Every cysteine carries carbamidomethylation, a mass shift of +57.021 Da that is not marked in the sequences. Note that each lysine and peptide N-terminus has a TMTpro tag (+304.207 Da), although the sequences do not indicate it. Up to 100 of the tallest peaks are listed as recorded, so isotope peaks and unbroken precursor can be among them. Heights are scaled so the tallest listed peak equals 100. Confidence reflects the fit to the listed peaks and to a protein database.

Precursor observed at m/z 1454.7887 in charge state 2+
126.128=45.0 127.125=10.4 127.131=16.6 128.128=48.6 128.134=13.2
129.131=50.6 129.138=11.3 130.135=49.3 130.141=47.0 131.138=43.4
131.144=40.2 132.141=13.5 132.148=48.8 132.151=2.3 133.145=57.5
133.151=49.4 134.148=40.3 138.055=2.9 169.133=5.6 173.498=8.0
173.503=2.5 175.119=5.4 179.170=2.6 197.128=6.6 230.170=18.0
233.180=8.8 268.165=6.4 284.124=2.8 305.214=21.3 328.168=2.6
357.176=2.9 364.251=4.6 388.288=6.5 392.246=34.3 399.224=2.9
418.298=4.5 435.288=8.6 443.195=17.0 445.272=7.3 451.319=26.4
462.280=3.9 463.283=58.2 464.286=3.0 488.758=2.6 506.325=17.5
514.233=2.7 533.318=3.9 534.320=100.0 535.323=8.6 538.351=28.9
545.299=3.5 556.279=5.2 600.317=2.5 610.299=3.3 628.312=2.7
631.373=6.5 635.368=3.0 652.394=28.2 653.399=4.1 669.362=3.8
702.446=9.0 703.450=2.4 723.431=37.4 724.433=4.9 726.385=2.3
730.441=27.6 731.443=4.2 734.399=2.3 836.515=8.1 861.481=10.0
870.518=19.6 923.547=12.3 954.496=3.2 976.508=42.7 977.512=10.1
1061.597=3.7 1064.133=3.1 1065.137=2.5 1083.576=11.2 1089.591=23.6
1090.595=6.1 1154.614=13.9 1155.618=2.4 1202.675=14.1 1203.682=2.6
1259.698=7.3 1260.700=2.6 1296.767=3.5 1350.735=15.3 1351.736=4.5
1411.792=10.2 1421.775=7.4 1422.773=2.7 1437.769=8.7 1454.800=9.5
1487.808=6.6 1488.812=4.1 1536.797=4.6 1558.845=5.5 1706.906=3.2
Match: SAAPVMDLLGLDAPVACSIANSK (almost certain)
Modified residues: only the fixed ones; Calculated monoisotopic mass: 2907.5695 Da; Error: -2.3 ppm; Explained intensity: 90%; Backbone bonds with an ion: 21 of 22; From protein: Small ArfGAP2 (Smap2, A0A8J8XM71); Location: 191-213; Taxon: Rattus norvegicus; Order taken from the database: P14-V15
What each peak is: b3 at 534.320, b2 at 463.283, reporter at 133.145, reporter at 129.131, reporter at 133.151, reporter at 130.135, reporter at 132.148, reporter at 128.128, reporter at 130.141, reporter at 126.128, reporter at 131.138, b7 at 976.508, reporter at 134.148, reporter at 131.144, y4 at 723.431, b1 at 392.246, y2 at 538.351, y3 at 652.394, b5 at 730.441, y1 at 451.319, b8 at 1089.591, whole tag at 305.214, a3 at 506.325, internal-PVMD at 443.195, reporter at 127.131, y10 at 1350.735, b9 at 1202.675, y8 at 1154.614, reporter at 132.141, reporter at 128.134, y6 at 923.547, reporter at 129.138, y7 at 1083.576, reporter at 127.125, b7 M+1 at 977.512, b6 at 861.481, a5 at 702.446, a2 at 435.288, b3 M+1 at 535.323, y5 at 836.515, y11 at 1421.775, b2-H2O at 445.272, b10 at 1259.698, internal-PV at 197.128, b12 at 1487.808, b4 at 631.373, internal-APV at 268.165, b8 M+1 at 1090.595, internal-PV-CO at 169.133, b13 at 1558.845, internal-PVMDL at 556.279, y4 M+1 at 724.433, a1 at 364.251, y12 at 1536.797, y10 M+1 at 1351.736, b5 M+1 at 731.443, b12 M+1 at 1488.812, y3 M+1 at 653.399, internal-PVMDLL at 669.362, a8 at 1061.597, y14 at 1706.906, y3-NH3 at 635.368, b2 M+1 at 464.286, internal-GLDA at 357.176, internal-DLLG at 399.224, internal-DAP at 284.124, internal-PVACSI at 628.312, y11 M+1 at 1422.773, b10 M+1 at 1260.700, internal-PVM at 328.168, b9 M+1 at 1203.682, a5 M+1 at 703.450, y8 M+1 at 1155.618, reporter at 132.151

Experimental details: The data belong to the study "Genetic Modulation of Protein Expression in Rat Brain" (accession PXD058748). The sample was prepared from Rattus norvegicus. Sample details: material: whole brain. Proteins were proteolysed with trypsin. Spectra were recorded on Orbitrap Fusion using HCD fragmentation.